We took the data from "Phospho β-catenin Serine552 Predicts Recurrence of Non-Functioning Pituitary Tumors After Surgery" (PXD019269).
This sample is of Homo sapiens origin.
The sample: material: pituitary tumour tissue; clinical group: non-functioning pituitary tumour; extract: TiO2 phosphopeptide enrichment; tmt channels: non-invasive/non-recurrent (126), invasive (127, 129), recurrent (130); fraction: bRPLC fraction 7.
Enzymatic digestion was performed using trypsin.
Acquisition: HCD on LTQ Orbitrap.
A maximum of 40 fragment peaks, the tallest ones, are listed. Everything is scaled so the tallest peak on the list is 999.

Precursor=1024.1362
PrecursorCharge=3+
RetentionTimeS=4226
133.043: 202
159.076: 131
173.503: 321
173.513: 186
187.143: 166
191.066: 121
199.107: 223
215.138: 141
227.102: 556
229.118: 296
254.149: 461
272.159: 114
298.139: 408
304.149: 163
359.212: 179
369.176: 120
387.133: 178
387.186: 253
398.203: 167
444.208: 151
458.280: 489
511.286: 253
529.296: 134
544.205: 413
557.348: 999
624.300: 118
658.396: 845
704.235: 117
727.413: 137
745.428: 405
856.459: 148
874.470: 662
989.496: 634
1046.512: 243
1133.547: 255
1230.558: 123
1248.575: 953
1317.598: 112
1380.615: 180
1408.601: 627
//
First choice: [TMT6plex]-EVVTSEDGSDC[Carbamidomethyl]PEAM[Oxidation]DLGTLSGIGTLDG, moderate; alternatively [TMT6plex]-EVVTSEDGSDC[Carbamidomethyl]P[Oxidation]EAMDLGTLSGIGTLDG, very weak
Protein match: Fibrinogen alpha chain (FGA, P02671)
Taxon: Homo sapiens
Measured neutral mass: 3069.387 Da
Fragment annotation, taking the likeliest candidate: [(557.348, "b3"), (1248.575, "b10"), (658.396, "b4"), (874.470, "b6"), (989.496, "b7"), (1408.601, "b11"), (227.102, "internal PE"), (458.280, "b2"), (254.149, "internal LGT-H2O"), (298.139, "internal PEA"), (745.428, "b5"), (229.118, "internal DL"), (1133.547, "b9"), (387.186, "y4-H2O"), (1046.512, "b8"), (199.107, "internal PE-CO"), (133.043, "immonium C(cam)"), (1380.615, "a11"), (359.212, "b1"), (387.133, "internal C[Carbamidomethyl]PE"), (187.143, "internal TL-CO"), (304.149, "y3"), (444.208, "y5-H2O"), (856.459, "b6-H2O"), (215.138, "internal TL"), (727.413, "b5-H2O"), (159.076, "internal GT"), (1230.558, "b10-H2O"), (191.066, "y2"), (272.159, "internal LGT")]